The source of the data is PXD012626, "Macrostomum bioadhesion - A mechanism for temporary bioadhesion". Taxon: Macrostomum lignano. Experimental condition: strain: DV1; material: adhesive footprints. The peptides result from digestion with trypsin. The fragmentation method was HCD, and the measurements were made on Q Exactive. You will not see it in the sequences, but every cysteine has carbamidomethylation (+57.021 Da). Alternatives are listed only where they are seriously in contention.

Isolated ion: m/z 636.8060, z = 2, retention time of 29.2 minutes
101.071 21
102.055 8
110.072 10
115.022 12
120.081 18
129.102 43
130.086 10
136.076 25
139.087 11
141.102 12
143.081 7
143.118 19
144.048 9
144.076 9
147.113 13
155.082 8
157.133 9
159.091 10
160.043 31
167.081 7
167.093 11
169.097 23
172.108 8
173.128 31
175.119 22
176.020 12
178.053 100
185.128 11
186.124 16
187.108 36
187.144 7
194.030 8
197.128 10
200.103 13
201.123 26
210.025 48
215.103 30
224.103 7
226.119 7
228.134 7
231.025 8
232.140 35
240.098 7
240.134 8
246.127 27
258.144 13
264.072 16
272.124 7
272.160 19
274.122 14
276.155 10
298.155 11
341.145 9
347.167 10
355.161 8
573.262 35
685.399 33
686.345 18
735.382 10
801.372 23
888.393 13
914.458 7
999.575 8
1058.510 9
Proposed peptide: VDGSIDLPEN(deam)GR, 99%
Elemental formula: C52H85N15O22
Calculated monoisotopic mass: 1271.5994 Da
Error: -1.5 ppm
Bond coverage: 9 of 11
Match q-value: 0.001
Measured neutral mass: 1271.597 Da
Order not fixed by the main ion series: V1-D2, P8-E9
Matched peaks:
102.055 → E immonium
175.119 → y1
187.108 → a2
215.103 → b2
232.140 → y2
240.134 → internal GSI-H2O
258.144 → internal GSI
272.124 → b3
341.145 → b4-H2O
347.167 → y3
573.262 → y5
686.345 → y6
801.372 → y7
914.458 → y8
1058.510 → y10